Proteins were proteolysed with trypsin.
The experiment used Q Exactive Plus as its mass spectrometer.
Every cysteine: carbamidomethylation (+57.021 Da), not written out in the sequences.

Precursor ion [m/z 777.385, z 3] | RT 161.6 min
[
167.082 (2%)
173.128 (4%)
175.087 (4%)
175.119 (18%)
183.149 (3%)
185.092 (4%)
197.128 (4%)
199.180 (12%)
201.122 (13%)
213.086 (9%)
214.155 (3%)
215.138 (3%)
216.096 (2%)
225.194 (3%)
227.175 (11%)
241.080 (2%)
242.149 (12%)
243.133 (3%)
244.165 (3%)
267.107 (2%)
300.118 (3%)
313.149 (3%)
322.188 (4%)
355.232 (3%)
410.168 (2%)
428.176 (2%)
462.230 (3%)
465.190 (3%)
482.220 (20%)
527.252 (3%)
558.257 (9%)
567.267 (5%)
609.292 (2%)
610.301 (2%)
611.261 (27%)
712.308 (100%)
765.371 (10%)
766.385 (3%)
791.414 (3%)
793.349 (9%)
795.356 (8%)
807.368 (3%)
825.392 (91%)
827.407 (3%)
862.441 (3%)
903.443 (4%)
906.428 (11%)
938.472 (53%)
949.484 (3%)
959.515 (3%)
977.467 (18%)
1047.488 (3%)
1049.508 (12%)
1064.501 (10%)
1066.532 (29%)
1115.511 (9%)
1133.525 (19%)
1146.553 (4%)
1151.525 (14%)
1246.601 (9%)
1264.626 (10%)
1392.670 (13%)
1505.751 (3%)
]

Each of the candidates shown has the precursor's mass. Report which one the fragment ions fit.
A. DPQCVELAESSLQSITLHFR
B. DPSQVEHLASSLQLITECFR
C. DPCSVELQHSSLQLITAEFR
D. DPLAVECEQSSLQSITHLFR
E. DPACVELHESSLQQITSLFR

Answer: B

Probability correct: 0.99
What each peak is:
- y1, 175.119
- y2, 322.188
- y3, 482.220
- y4, 611.261
- y5, 712.308
- y6, 825.392
- y7, 938.472
- y8, 1066.532
- b2, 213.086
- b3, 300.118
- b4, 428.176
- b5, 527.252
- b7, 793.349
- b8, 906.428
- b9, 977.467
- b10, 1064.501
- b11, 1151.525
- b12, 1264.626
- b13, 1392.670
- b14, 1505.751
- y3-NH3, 465.190
- y8-NH3, 1049.508
- b4-H2O, 410.168
- b11-H2O, 1133.525
- b11-H2O 2+, 567.267
- b12-H2O, 1246.601
- a2, 185.092
- internal-SL-CO, 173.128
- internal-IT-H2O, 197.128
- internal-LI-CO, 199.180
- internal-SL, 201.122
- internal-LQ-CO, 214.155
- internal-IT, 215.138
- internal-SQ, 216.096
- internal-LI, 227.175
- internal-LQ, 242.149
- internal-EH, 267.107
- internal-PSQ, 313.149
- internal-LQL, 355.232